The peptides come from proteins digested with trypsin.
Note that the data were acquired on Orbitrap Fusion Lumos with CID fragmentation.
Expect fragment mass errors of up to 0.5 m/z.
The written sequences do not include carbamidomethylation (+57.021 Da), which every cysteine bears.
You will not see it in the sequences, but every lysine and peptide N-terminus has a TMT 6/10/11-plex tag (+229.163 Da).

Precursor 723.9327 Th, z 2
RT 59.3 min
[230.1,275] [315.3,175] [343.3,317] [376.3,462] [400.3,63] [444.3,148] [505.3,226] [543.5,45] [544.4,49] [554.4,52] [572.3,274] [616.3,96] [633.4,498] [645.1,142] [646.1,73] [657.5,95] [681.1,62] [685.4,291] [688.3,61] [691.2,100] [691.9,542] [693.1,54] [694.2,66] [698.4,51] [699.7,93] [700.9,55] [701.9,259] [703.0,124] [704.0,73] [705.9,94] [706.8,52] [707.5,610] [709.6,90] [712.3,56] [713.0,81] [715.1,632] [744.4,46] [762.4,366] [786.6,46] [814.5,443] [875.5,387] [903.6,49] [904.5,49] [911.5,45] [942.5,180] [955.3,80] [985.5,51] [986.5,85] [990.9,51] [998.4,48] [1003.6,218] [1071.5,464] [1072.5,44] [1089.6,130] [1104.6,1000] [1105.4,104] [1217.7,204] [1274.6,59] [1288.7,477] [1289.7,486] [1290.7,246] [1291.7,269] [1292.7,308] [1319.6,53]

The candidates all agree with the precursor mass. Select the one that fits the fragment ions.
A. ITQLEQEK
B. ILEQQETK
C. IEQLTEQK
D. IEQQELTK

A. Matched fragment ions of the b and y series: 14 for A, 5 for B, 7 for C and 4 for D.

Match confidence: 0.99
Fragment annotation: 315.3 (a(1)) | 343.3 (b(1)) | 376.3 (y(1)) | 444.3 (b(2)) | 505.3 (y(2)) | 544.4 (a(3)) | 554.4 (b(3)-H2O) | 572.3 (b(3)) | 616.3 (y(3)-NH3) | 633.4 (y(3)) | 657.5 (a(4)) | 685.4 (b(4)) | 715.1 (precursor-H2O^2) | 744.4 (y(4)-H2O) | 762.4 (y(4)) | 814.5 (b(5)) | 875.5 (y(5)) | 942.5 (b(6)) | 985.5 (y(6)-H2O) | 986.5 (y(6)-NH3) | 1003.6 (y(6)) | 1071.5 (b(7)) | 1072.5 (b(7) M+1) | 1104.6 (y(7))